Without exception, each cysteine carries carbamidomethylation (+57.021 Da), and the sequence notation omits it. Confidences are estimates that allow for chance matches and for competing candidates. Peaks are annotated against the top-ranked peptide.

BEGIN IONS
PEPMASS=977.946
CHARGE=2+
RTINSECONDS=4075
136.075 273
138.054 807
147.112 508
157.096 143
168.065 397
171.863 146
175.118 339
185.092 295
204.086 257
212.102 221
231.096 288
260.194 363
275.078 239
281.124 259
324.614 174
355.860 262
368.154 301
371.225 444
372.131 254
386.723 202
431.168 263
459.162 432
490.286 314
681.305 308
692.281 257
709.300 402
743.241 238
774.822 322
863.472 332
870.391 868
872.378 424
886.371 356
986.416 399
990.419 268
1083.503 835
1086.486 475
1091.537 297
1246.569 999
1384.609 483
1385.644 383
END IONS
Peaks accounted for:
- immonium Y, 136.075
- y1, 147.112
- a2, 157.096
- b2, 185.092
- internal-PN, 212.102
- internal-TE, 231.096
- y2, 260.194
- internal-NC, 275.078
- b3-18, 281.124
- y3-18, 371.225
- internal-PNC, 372.131
- a4, 431.168
- b4, 459.162
- y4, 490.286
- a6, 681.305
- b6-17, 692.281
- b6, 709.300
- b13-18^2, 774.822
- y7, 870.391
- b7, 872.378
- b8, 986.416
- y9, 1083.503
- y10, 1246.569
Rank 1: SPNCIHYNVGCYTELK (confidence 0.99)
Formula: C84H127N23O27S2 | Share of listed intensity explained: 61% | Bond coverage: 9 of 15 | From protein: Tetraspanin (MEDL_50794, A0A8S3TXL2) | Position in protein: 168-183 | Measured neutral mass: 1953.877 Da | Order not shown by the fragments: S1-P2, N3-C4, I5-H6, G10-Y12, T13-E14

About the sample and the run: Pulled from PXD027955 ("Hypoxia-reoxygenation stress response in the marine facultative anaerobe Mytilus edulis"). The sample was obtained from Mytilus edulis. Sample details: material: digestive gland mitochondria; extract: phosphoprotein enrichment; treatment: hypoxia-reoxygenation (10 min anoxia, 15 min reoxygenation). Protein digestion was performed with trypsin. MS instrument: Q Exactive.